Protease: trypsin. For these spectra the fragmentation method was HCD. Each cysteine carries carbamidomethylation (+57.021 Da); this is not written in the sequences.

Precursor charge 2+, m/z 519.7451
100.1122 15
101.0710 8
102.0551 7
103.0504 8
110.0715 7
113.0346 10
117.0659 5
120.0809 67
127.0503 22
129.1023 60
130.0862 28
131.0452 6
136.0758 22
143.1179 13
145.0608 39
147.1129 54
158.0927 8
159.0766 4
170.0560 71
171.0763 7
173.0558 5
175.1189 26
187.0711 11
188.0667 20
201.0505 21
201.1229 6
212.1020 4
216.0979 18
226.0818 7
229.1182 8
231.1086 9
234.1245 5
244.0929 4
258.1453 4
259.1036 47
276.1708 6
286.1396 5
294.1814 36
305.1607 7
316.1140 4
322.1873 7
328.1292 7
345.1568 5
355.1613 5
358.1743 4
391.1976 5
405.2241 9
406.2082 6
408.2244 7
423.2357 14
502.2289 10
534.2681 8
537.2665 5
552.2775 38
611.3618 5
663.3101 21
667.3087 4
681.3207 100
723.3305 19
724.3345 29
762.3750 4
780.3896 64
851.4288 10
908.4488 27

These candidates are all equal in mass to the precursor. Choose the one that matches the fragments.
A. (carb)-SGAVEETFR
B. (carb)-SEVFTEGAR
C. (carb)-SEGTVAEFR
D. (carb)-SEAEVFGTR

A: (carb)-SGAVEETFR.

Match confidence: secure
Fragment ions: immonium E 102.0551, a1 103.0504, immonium F 120.0809, b1 131.0452, y1-NH3 158.0927, b2-H2O 170.0560, y1 175.1189, b2 188.0667, int(VE-CO) 201.1229, int(VE) 229.1182, a3 231.1086, b3 259.1036, y2-NH3 305.1607, y2 322.1873, b4 358.1743, y3-H2O 405.2241, y3-NH3 406.2082, y3 423.2357, y4-H2O 534.2681, y4 552.2775, y5-H2O 663.3101, y5 681.3207, y6-H2O 762.3750, y6 780.3896, y7 851.4288, y8 908.4488